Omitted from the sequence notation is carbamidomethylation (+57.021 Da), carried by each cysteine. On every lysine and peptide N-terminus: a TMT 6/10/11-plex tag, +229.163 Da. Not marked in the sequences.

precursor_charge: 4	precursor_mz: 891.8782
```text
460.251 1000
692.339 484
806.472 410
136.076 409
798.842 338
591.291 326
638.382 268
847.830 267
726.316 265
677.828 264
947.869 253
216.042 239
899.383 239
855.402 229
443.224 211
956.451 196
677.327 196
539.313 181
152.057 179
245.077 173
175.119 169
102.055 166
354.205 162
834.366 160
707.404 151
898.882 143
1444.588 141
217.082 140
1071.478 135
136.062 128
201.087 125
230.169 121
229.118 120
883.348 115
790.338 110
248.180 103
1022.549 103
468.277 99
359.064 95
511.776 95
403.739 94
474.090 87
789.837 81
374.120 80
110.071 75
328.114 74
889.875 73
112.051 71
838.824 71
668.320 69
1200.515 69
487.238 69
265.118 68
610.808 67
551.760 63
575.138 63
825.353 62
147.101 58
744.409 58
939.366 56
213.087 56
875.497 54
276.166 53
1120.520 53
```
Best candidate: THAVS(+79.97)VSETDDY(+79.97)AEIIDEEDTYTMPSTR, 0.98
Molecular formula: C141[13C]4H225N34[15N]O63P2S | Calculated mass: 3563.4779 Da | Share of listed intensity explained: 87% | Taxon: Homo sapiens
Interpreted peaks:
```text
460.251 1000 = y4
692.339 484 = y6
806.472 410 = b6-98
136.076 409 = immonium Y
798.842 338 = b12-98(2+)
591.291 326 = y5
638.382 268 = b4
847.830 267 = b12(2+)
726.316 265 = b11(2+)
677.828 264 = b11-98(2+)+i
947.869 253 = b14(2+)
216.042 239 = immonium Y(ph)
899.383 239 = b14-98(2+)+i
855.402 229 = y7
443.224 211 = y4-17
956.451 196 = y8
677.327 196 = b11-98(2+)
539.313 181 = b3
152.057 179 = unassigned
245.077 173 = int DE
175.119 169 = y1
102.055 166 = immonium E
354.205 162 = b5-98(2+)
834.366 160 = b13-98(2+)
707.404 151 = b5-98
898.882 143 = b14-98(2+)
1444.588 141 = y12
217.082 140 = int SE
1071.478 135 = y9
136.062 128 = unassigned
201.087 125 = int AE
230.169 121 = cleaved tag
229.118 120 = int ID
883.348 115 = b13(2+)
790.338 110 = unassigned
248.180 103 = unassigned
1022.549 103 = b8-98
468.277 99 = b2
359.064 95 = int DY(+79.97)
511.776 95 = b8-98(2+)
403.739 94 = b6-98(2+)
474.090 87 = int DDY(+79.97)
789.837 81 = unassigned
374.120 80 = int DEE
110.071 75 = immonium H
328.114 74 = unassigned
889.875 73 = unassigned
112.051 71 = unassigned
838.824 71 = b12-18(2+)
668.320 69 = unassigned
1200.515 69 = y10
487.238 69 = b7-18(2+)
265.118 68 = int TY
610.808 67 = unassigned
551.760 63 = b8-18(2+)
575.138 63 = int TDDY(+79.97)
825.353 62 = unassigned
147.101 58 = unassigned
744.409 58 = unassigned
939.366 56 = unassigned
213.087 56 = unassigned
875.497 54 = unassigned
276.166 53 = y2
1120.520 53 = b8
```

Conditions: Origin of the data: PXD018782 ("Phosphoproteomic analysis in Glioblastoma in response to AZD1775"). This sample is of Homo sapiens origin. Sample conditions: strain: patient-derived xenograft line GBM84; material: glioblastoma xenograft tumour tissue; health: glioblastoma; method: TMT6plex labelling. Proteins were subjected to digestion with trypsin. MS/MS fragmentation: HCD.